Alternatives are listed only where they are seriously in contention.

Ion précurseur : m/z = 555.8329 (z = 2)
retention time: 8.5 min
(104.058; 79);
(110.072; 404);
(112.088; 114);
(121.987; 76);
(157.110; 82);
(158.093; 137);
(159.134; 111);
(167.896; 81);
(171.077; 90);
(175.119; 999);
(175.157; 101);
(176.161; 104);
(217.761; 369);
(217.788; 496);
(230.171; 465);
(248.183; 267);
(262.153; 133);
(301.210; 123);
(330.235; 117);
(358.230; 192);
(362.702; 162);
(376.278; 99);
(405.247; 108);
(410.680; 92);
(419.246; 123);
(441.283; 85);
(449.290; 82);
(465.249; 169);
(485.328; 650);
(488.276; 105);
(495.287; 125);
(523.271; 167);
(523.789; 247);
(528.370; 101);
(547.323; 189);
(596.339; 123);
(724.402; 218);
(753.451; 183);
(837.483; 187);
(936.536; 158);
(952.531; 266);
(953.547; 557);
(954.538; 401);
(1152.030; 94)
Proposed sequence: (tmt)-QHTQIVR
Confidence: 0.95
Modified residues: a TMT 6/10/11-plex tag on the N-terminus
Elemental formula: C45[13C]4H84N15[15N]O13
Theoretical neutral mass: 1109.6508 Da
Mass error: +0.4 ppm
Bond coverage: 6 of 6
Protein match: E3 ubiquitin-protein ligase MIB1 (Mib1, D3ZUV2)
Taxon: Rattus norvegicus
Measured neutral mass: 1109.651 Da
Peak assignments: 110.072 [immonium H], 112.088 [immonium R-NH3], 157.110 [y1-H2O], 158.093 [y1-NH3], 175.119 [y1], 230.171 [intact tag], 330.235 [a1], 358.230 [b1], 362.702 [b4++], 419.246 [b5++], 495.287 [b2], 547.323 [prec-NH3++], 596.339 [b3], 724.402 [b4], 753.451 [y6], 837.483 [b5], 936.536 [b6]

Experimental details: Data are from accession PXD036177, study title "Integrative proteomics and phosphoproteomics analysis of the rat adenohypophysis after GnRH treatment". Organism(s): Rattus norvegicus. The sample: material: adenohypophysis; multiplexed conditions: negative control and GnRH (gonadorelin) treated. The protease used was trypsin. Acquired on Q Exactive HF with HCD.